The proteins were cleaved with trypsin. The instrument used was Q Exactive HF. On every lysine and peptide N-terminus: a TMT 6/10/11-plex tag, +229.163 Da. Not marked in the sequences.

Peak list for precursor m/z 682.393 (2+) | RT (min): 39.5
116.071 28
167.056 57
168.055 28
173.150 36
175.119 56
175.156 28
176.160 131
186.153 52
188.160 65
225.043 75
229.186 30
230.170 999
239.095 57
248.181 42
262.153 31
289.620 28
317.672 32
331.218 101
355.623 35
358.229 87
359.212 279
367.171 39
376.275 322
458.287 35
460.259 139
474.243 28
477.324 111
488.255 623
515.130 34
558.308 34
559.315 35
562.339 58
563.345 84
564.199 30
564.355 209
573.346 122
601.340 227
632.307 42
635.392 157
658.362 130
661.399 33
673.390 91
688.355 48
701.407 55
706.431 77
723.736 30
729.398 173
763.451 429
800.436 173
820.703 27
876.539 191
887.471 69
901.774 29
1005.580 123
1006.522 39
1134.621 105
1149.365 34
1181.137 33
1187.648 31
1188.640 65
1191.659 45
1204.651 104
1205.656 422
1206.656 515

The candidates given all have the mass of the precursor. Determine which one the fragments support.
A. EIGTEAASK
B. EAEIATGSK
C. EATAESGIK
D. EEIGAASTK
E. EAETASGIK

Answer: D, EEIGAASTK.

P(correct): 99%
Annotated peaks: intact tag = 230.170, a1 = 331.218, b1 = 359.212, y1 = 376.275, a2 = 460.259, y2 = 477.324, b2 = 488.255, y3 = 564.355, a3 = 573.346, b3 = 601.340, y4 = 635.392, b4 = 658.362, prec-H2O(2+) = 673.390, a5 = 701.407, y5 = 706.431, b5 = 729.398, y6 = 763.451, b6 = 800.436, y7 = 876.539, b7 = 887.471, y8 = 1005.580